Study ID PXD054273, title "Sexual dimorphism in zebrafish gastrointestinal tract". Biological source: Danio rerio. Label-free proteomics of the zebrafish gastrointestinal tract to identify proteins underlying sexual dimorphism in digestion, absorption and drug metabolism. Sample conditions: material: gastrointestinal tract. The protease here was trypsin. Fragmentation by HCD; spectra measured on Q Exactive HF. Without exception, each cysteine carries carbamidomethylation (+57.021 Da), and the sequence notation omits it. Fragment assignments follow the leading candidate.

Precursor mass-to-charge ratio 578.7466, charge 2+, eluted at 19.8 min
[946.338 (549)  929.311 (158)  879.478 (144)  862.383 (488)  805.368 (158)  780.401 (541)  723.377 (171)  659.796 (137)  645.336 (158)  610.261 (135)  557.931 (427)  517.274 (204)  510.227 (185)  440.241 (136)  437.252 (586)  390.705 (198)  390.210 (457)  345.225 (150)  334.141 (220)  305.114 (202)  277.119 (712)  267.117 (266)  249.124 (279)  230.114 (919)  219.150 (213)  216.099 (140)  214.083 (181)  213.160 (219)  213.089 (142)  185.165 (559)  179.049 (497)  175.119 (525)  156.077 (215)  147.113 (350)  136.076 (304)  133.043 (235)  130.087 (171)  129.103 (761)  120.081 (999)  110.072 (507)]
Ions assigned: y1 (175.119); y3 (345.225); y5 (517.274); y6 (645.336); y7 (805.368); y8 (862.383); a2 (267.117); imm(F) (120.081); imm(C(cam)) (133.043)
Candidates, best first: {"M(+15.99)FGCQGDGLR": "firm, 99%"}
Formula: C46H73N15O16S2 | Calculated mass: 1155.4801 Da | Bonds covered: 6 of 9 | Protein: Solute carrier family 43 member 3b isoform X1 (slc43a3b, A0ACD6B6L3) | Position in protein: 1-10 | Taxon: Danio rerio | Measured neutral mass: 1155.479 Da